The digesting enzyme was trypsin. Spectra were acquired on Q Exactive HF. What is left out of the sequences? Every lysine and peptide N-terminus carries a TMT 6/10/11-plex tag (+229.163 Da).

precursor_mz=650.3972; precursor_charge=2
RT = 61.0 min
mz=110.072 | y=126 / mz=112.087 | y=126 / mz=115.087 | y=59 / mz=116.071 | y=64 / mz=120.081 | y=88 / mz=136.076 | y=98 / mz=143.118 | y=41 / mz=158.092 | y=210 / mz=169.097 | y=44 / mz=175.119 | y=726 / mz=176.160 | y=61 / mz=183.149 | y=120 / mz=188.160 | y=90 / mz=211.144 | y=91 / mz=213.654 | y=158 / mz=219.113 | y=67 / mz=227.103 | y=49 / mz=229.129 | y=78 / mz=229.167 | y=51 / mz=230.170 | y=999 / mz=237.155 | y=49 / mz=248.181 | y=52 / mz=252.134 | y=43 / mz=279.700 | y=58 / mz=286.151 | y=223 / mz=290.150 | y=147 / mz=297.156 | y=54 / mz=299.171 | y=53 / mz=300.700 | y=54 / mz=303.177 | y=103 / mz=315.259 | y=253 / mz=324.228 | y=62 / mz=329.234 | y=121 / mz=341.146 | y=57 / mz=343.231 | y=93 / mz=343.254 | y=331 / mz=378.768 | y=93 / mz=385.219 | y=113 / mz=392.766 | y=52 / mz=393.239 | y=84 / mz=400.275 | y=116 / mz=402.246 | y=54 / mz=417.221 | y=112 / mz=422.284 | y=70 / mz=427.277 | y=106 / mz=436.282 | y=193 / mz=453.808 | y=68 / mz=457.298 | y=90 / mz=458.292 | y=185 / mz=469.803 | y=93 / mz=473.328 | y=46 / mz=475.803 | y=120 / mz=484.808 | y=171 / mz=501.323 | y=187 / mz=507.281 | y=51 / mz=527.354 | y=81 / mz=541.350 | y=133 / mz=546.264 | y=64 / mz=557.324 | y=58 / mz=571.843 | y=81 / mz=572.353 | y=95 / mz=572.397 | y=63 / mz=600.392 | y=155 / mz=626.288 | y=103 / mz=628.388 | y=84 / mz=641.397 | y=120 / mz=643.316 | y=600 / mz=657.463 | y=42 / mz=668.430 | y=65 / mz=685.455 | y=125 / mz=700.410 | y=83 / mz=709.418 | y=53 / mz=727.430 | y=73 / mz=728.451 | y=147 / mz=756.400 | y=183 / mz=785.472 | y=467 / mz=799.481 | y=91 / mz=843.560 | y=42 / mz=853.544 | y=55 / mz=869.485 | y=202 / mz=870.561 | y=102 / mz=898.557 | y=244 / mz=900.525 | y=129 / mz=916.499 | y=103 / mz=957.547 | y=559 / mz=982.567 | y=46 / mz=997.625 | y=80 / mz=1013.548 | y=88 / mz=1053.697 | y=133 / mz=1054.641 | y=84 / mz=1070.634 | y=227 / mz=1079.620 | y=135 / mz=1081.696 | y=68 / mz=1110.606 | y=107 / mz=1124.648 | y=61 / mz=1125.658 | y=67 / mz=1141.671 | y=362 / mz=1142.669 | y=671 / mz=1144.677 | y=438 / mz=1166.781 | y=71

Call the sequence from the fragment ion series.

Precursor m/z 650.3972, charge 2+, neutral mass 1298.780 Da.

y series, C-terminal end first, starting from the mass of water plus a proton (19.018):
y1 175.119: +156.101 = R
y? 303.177: +128.058 = tentatively Q, or A + G, order unknown
y? 402.246: +99.069 = V
y? 572.353: +170.107 = tentatively A + V, or G + L/I, order unknown
y? 700.410: +128.057 = Q
y? 799.481: +99.071 = V
y? 900.525: +101.044 = T
y? 957.547: +57.022 = G
Taking the last y ion from MH+ leaves 342.24 = L/I with the terminal +229.16

b ladder from the N-terminus, baseline proton = 1.007:
b1 343.254: +342.247 = L/I with the terminal +229.16
b2 400.275: +57.021 = G
b3 501.323: +101.048 = T
b4 600.392: +99.069 = V
b5 728.451: +128.059 = Q
b6 785.472: +57.021 = G
b7 898.557: +113.085 = L/I
b8 997.625: +99.068 = V
b9 1054.641: +57.016 = G
Gap between the last b ion and the whole peptide (MH+, less water): 227.14 = tentatively A + R, or L/I + N, or Q + V, order unknown

Given the precursor mass, the b ion at 1054.641 and the y ion at 175.119 break bonds that are 71.03 apart: A

The spectrum is assigned to LGTVQGIVGAR, calculated mass 1298.787 Da. Caveat: nothing in these steps tells L from I.

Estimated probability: 99%
Fragment assignments:
112.087 imm. R-NH3
158.092 y1-NH3
175.119 y1
229.129 y2-NH3
230.170 cleaved tag
286.151 y3-NH3
299.171 internal QGI
303.177 y3
315.259 a1
343.254 b1
385.219 y4-NH3
400.275 b2
402.246 y4
473.328 a3
501.323 b3
572.353 y6
572.397 a4
600.392 b4
641.397 p-H2O++
700.410 y7
728.451 b5
785.472 b6
799.481 y8
870.561 a7
898.557 b7
900.525 y9
957.547 y10
997.625 b8
1054.641 b9